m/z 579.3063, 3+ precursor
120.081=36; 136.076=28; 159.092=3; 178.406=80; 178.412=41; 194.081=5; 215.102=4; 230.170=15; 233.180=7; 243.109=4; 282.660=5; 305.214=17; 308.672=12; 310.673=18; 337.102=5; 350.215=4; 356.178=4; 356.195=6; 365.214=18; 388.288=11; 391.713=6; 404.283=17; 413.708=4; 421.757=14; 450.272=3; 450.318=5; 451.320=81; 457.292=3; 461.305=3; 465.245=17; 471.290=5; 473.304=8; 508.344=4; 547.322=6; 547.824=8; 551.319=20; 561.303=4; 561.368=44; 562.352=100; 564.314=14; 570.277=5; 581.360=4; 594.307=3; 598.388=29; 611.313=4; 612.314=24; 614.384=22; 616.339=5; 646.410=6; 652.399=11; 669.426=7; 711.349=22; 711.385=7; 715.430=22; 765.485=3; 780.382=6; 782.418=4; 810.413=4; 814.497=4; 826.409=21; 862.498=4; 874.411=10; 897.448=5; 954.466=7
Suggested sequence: (tmtpro)-VC(cam)M(ox)YFTYK(tmtpro) (prob. 0.99)
Modified residues: a TMTpro tag on the N-terminus, carbamidomethylation on C2, oxidation on M3 and a TMTpro tag on K8
Intensity explained: 30%
Bond coverage: 7 of 7
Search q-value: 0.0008
Source protein: Elongin-C (ELOC, Q15369)
Organism: Homo sapiens
Annotated peaks: imm. F at 120.081, imm. Y at 136.076, whole tag at 305.214, b1 at 404.283, y1 at 451.320, b2 at 564.314, y2 at 614.384, b3 at 711.349, y3 at 715.430, b4-CH4SO at 810.413, y4 at 862.498, b4 at 874.411

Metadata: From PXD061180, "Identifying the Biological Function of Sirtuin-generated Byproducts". Sample origin: Homo sapiens. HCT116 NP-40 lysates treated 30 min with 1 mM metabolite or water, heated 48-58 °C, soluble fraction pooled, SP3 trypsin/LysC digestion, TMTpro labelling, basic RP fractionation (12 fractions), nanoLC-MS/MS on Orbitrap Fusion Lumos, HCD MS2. Recorded for this sample: strain: HCT116; material: cell lysate; extract: soluble fraction after 48-58 °C heat gradient; multiplexed treatments: water control, O-acetyl-ADP-ribose, ADP-ribose, nicotinamide, NAD, AMP (1 mM each). Protease: trypsin. Acquisition: HCD on Orbitrap Fusion Lumos.